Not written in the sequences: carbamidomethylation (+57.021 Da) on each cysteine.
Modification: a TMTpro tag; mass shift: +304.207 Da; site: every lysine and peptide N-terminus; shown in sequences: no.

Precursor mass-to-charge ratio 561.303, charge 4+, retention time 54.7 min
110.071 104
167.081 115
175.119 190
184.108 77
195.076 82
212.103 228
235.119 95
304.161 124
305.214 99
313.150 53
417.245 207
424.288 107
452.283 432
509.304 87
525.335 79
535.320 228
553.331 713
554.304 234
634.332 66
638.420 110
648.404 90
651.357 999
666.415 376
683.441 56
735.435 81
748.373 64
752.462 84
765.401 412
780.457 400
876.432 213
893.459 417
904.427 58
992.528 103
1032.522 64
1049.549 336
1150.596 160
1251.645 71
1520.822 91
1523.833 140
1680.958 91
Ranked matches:
  FTLNPNTTGVQNPHIER, probability 99%
Molecular formula: C92[13C]7H157N27[15N]2O30 | Calculated mass: 2241.1827 Da | Share of listed intensity explained: 90% | Cleavages seen: 15 of 16 | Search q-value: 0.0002 | Observed mass: 2241.183 Da | Order not fixed by the main ion series: P5-N6
Labelled peaks: 110.07 is imm. H, 175.12 is y1+, 184.11 is int(NP-CO), 212.10 is int(NP), 235.12 is int(PH), 304.16 is y2+, 305.21 is cleaved tag, 313.15 is int(PNT), 417.25 is y3+, 424.29 is a1+, 452.28 is b1+, 525.34 is a2+, 535.32 is b2-H2O+, 553.33 is b2+, 554.30 is y4+, 634.33 is y5-NH3+, 638.42 is a3+, 648.40 is b3-H2O+, 651.36 is y5+, 666.42 is b3+, 748.37 is y6-NH3+, 752.46 is a4+, 765.40 is y6+, 780.46 is b4+, 876.43 is y7-NH3+, 893.46 is y7+, 992.53 is y8+, 1032.52 is y9-NH3+, 1049.55 is y9+, 1150.60 is y10+, 1251.65 is y11+

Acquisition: The sample originates from Rattus norvegicus. Sample conditions: material: hippocampus; time: aged (70 weeks old at start); tmt mix: ethanol gavage and water gavage rats; fraction: 8. Proteins were cut into peptides with trypsin. Measurements were performed with Q Exactive HF as the instrument.